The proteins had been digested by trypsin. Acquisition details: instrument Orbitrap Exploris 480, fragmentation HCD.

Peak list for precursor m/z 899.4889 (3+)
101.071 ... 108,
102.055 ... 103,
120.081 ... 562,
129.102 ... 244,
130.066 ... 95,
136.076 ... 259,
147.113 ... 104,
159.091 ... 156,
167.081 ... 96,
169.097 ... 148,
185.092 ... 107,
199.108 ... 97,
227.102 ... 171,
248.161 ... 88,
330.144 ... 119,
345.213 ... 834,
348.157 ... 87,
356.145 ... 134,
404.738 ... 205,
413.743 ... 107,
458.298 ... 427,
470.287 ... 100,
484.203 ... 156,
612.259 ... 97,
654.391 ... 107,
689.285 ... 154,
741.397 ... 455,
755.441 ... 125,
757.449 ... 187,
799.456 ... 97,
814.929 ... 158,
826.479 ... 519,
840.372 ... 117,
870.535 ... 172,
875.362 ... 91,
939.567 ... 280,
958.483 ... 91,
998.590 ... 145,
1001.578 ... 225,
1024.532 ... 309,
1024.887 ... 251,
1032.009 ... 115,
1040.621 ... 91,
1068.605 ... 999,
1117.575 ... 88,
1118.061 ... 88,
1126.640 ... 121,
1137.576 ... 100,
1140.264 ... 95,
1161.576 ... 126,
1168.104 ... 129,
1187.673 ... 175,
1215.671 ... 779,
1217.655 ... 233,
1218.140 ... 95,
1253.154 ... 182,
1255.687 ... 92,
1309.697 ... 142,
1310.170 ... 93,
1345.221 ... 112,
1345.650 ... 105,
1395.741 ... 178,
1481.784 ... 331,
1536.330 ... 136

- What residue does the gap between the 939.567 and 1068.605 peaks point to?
  Delta = 129.038; match: glutamate (E) (residue mass 129.043).

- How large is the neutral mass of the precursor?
  Using (m/z − 1.00728) × 3, the mass is 2695.445 Da.

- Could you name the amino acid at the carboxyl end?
  The residue is lysine (K).

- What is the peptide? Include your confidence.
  {"RLALAETALEFPEEQQLDAILPTK": 0.99}

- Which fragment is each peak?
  {"imm(Q)": 101.071, "imm(E)": 102.055, "imm(F)": 120.081, "y1-H2O": 129.102, "y1": 147.113, "int PT": 199.108, "int PE": 227.102, "y2": 248.161, "y3": 345.213, "int PEE": 356.145, "b8-H2O 2+": 404.738, "b8 2+": 413.743, "y4": 458.298, "b9 2+": 470.287, "int PEEQ": 484.203, "int PEEQQ": 612.259, "b6": 654.391, "y13 2+": 741.397, "b7": 755.441, "y7": 757.449, "y14 2+": 814.929, "b8": 826.479, "y8": 870.535, "b9": 939.567, "y9": 998.590, "b10": 1068.605, "y10": 1126.640, "b21-NH3 2+": 1168.104, "a11": 1187.673, "b11": 1215.671, "y11": 1255.687, "y13": 1481.784}

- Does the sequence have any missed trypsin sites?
  1 altogether: after R1.

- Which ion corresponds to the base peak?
  m/z 1068.605: b10, the first 10 residues (RLALAETALE), charge 1+.

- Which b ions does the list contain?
  b6, b7, b8, b9, b10 and b11.

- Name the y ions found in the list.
  y1, y2, y3, y4, y7, y8, y9, y10, y11, y13 and y14.